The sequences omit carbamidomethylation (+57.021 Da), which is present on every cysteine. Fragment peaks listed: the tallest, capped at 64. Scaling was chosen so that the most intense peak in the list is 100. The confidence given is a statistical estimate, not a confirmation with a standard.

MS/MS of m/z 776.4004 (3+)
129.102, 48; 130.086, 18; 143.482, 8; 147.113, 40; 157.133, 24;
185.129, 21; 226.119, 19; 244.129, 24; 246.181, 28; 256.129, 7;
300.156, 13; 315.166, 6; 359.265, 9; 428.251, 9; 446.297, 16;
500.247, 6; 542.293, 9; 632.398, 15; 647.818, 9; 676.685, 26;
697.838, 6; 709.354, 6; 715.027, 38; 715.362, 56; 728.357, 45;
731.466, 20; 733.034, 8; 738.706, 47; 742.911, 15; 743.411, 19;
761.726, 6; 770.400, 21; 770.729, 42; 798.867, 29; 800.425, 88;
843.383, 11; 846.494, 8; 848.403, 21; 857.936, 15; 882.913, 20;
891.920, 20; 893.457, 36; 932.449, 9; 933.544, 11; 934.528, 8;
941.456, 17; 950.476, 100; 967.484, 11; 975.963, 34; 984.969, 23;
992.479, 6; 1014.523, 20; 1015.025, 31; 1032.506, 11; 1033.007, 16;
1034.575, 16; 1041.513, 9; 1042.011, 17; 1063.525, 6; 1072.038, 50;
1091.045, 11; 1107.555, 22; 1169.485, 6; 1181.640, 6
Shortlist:
1) IADKNADDRFFTSDVSVSLVK: 0.99
Mass error: -0.5 ppm
Share of listed intensity explained: 92%
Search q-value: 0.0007
Source protein: Condensin complex subunit dpy-26 (dpy-26, G5EGE9)
Precursor neutral mass: 2326.179 Da
Residues the ladder does not order: none
Annotated peaks:
129.102, 48 y1-H2O; 130.086, 18 y1-NH3; 143.482, 8 unknown; 147.113, 40 y1; 157.133, 24 a2;
185.129, 21 b2; 226.119, 19 unknown; 244.129, 24 internal DK; 246.181, 28 y2; 256.129, 7 unknown;
300.156, 13 b3; 315.166, 6 internal ADK; 359.265, 9 y3; 428.251, 9 b4; 446.297, 16 y4;
500.247, 6 b9++; 542.293, 9 b5; 632.398, 15 y6; 647.818, 9 unknown; 676.685, 26 y18+++;
697.838, 6 b12++; 709.354, 6 unknown; 715.027, 38 y19+++; 715.362, 56 y19+++ isotope; 728.357, 45 b7;
731.466, 20 y7; 733.034, 8 unknown; 738.706, 47 y20+++; 742.911, 15 y13++; 743.411, 19 y13++ isotope;
761.726, 6 unknown; 770.400, 21 precursor-H2O+++; 770.729, 42 precursor-NH3+++; 798.867, 29 b14++; 800.425, 88 y14++;
843.383, 11 b8; 846.494, 8 y8; 848.403, 21 b15++; 857.936, 15 y15++; 882.913, 20 b16-H2O++;
891.920, 20 b16++; 893.457, 36 y16++; 932.449, 9 b17-H2O++; 933.544, 11 unknown; 934.528, 8 unknown;
941.456, 17 b17++; 950.476, 100 y17++; 967.484, 11 unknown; 975.963, 34 b18-H2O++; 984.969, 23 b18++;
992.479, 6 unknown; 1014.523, 20 y18++; 1015.025, 31 y18++ isotope; 1032.506, 11 b19-H2O++; 1033.007, 16 b19-NH3++;
1034.575, 16 y10; 1041.513, 9 b19++; 1042.011, 17 b19++ isotope; 1063.525, 6 y19-NH3++; 1072.038, 50 y19++;
1091.045, 11 b20++; 1107.555, 22 y20++; 1169.485, 6 unknown; 1181.640, 6 y11

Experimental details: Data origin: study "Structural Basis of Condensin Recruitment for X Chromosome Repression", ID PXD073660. The origin of the sample is Caenorhabditis elegans. Experimental condition: treatment: BS3 cross-linking; dose: 0.5 mM BS3; extract: in-gel trypsin digest of cross-linked bands. Protein digestion was performed with trypsin. Run on Orbitrap Ascend.